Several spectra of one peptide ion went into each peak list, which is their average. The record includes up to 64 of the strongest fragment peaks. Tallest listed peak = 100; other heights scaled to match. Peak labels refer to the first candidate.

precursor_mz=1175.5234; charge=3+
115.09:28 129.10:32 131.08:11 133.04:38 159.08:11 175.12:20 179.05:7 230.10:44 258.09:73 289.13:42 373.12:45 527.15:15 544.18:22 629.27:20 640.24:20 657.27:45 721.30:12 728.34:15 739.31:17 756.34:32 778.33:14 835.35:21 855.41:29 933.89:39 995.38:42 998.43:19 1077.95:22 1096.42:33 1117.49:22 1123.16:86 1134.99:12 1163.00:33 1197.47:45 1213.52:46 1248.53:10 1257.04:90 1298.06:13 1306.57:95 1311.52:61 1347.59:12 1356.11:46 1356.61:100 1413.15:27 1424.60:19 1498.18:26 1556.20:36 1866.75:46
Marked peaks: 131.08 -> a2 | 133.04 -> Imm-C(cam) | 159.08 -> b2 | 175.12 -> y1 | 230.10 -> internal PC(+57.02)-CO | 258.09 -> internal PC(+57.02) | 289.13 -> y5^2+ | 721.30 -> y7 | 778.33 -> y8 | 835.35 -> y9 | 933.89 -> y18^2+ | 995.38 -> y10 | 1077.95 -> y20^2+ | 1096.42 -> y11 | 1163.00 -> y22^2+ | 1197.47 -> y12 | 1213.52 -> y23^2+ | 1248.53 -> y24-NH3^2+ | 1257.04 -> y24^2+ | 1298.06 -> y25-NH3^2+ | 1306.57 -> y25^2+ | 1311.52 -> y13 | 1347.59 -> y26-NH3^2+ | 1356.11 -> y26^2+ | 1356.61 -> y26^2+ 13C | 1424.60 -> y14 | 1498.18 -> y29^2+ | 1866.75 -> y18
Top hit: SAPC(+57.02)NGNLVVSTGLC(+57.02)KPC(+57.02)GQLNTTC(+57.02)GGGSC(+57.02)GQGR (0.99)
Modifications: carbamidomethylation on C4, carbamidomethylation on C15, carbamidomethylation on C18, carbamidomethylation on C25 and carbamidomethylation on C30
Molecular formula: C137H230N48O51S5
Calculated mass: 3523.5483 Da
Explained intensity: 67%
Cleavages seen: 19 of 33
Residues the ladder does not order: S1-A2, P3-N5, G6-L8, G13-L14, C15-K16, P17-Q20, G28-S29, C30-G33

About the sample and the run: The sample derives from Homo sapiens. Dissociation method: HCD.